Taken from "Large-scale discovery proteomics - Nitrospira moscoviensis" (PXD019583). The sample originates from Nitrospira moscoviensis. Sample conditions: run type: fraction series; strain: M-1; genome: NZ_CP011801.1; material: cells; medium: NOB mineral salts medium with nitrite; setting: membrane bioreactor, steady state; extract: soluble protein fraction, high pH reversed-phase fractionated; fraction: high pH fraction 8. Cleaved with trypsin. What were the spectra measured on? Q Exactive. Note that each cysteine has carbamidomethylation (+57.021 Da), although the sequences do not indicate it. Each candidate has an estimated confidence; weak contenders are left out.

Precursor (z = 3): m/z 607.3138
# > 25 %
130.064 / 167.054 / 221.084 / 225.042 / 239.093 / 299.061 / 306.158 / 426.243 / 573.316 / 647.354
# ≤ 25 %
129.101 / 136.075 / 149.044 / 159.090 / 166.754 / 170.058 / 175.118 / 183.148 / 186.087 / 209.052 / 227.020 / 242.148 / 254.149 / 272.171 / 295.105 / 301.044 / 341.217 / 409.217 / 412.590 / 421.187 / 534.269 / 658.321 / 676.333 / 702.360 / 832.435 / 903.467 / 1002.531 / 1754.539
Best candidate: QFGLTEIQANAILDMR (prob. 0.99)
Formula: C79H130N22O25S; Precursor error: -5.6 ppm; Share of listed intensity explained: 27%; Organism: Nitrospira moscoviensis; Observed mass: 1818.920 Da; Order taken from the database: Q1-E6, I7-Q8, N10-A11
Fragment annotation:
175.118,y1
306.158,y2
421.187,y3
534.269,y4
647.354,y5
658.321,b6-H2O
676.333,b6
832.435,y7
903.467,y8
Another precursor seems to contribute: VIQVIGPVVDVEFPPGR, charge 3, m/z 607.68; its peaks: b3 341.217, y4 426.243, y5 573.316, y6 702.360